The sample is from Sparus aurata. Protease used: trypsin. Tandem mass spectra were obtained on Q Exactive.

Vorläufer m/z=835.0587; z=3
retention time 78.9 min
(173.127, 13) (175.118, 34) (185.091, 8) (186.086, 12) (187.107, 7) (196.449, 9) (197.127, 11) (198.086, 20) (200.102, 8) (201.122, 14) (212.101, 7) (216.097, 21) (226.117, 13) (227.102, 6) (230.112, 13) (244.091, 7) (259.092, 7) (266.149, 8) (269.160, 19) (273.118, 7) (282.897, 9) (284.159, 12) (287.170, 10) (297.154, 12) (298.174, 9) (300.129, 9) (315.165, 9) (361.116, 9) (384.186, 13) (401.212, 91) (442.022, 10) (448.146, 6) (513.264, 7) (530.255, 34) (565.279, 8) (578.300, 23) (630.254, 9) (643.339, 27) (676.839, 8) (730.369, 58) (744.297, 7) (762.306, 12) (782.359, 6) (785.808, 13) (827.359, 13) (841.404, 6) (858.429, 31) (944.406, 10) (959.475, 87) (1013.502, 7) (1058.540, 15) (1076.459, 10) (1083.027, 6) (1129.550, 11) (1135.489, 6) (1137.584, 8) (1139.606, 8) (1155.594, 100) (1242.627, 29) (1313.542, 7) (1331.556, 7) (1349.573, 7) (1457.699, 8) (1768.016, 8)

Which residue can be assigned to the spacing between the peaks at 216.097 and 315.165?
The two peaks differ by 99.068; this matches valine (V), residue mass 99.068.

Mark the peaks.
{"175.118": "y1", "401.212": "y3", "530.255": "y4", "643.339": "y5", "730.369": "y6", "858.429": "y7", "959.475": "y8", "1058.540": "y9", "1155.594": "y10", "578.300": "y10²⁺", "1242.627": "y11", "216.097": "b3", "315.165": "b4", "762.306": "b8", "1076.459": "b11", "841.404": "y7-NH3", "1137.584": "y10-H2O", "676.839": "y12-H2O²⁺", "198.086": "b3-H2O", "297.154": "b4-H2O", "384.186": "b5-H2O", "744.297": "b8-H2O", "944.406": "b10-H2O", "1331.556": "b14-NH3", "287.170": "a4", "173.127": "internal-SL-CO", "185.091": "internal-SP", "186.086": "internal-GQ", "187.107": "internal-SV", "197.127": "internal-PV", "201.122": "internal-SL", "212.101": "internal-TQ-H2O", "227.102": "internal-EP", "230.112": "internal-TQ", "266.149": "internal-SPV-H2O", "273.118": "internal-GQS", "284.159": "internal-SPV", "298.174": "internal-PVT", "300.129": "internal-NGQ", "361.116": "internal-C(+57.02)EA", "448.146": "internal-SC(+57.02)EA", "513.264": "internal-PVTQS"}

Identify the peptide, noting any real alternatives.
AGSVSC(+57.02)EASLNGQSPVTQSLEPER
ID confidence: 0.99
Alternatives: none